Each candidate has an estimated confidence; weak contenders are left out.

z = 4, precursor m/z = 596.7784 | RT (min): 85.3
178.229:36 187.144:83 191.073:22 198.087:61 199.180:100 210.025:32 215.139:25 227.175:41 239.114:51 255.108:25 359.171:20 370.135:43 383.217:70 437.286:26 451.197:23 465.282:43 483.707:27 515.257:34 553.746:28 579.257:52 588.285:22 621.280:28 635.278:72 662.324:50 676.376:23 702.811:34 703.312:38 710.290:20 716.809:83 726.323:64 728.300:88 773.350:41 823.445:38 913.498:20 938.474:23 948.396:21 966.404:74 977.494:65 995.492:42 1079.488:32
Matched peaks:
m/z 451.20: y3 +EM[Oxidation]R
m/z 579.26: y4 +Q
m/z 726.32: y5 +F
m/z 239.11: b2 +TH
m/z 553.75: b10²⁺
m/z 635.28: b11²⁺ +Y
m/z 716.81: b12²⁺ +Y
m/z 773.35: b13²⁺ +L
m/z 515.26: y4-CH4SO
m/z 662.32: y5-CH4SO
Putative IDs:
1. THTGEVTHQDYYLLFQEM[Oxidation]R (probable)
Chemical formula: C105H154N28O34S
Monoisotopic mass: 2383.0903 Da
Precursor mass error: -2.4 ppm
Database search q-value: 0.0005
Order taken from the database: T1-H2, T3-D10, E17-R19

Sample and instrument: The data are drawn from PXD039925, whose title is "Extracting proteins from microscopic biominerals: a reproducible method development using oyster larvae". Sample origin: Magallana hongkongensis. Sample conditions: material: larval shell; time: larva. Enzymatic digestion was performed using trypsin. These are HCD spectra acquired on Orbitrap Fusion Lumos.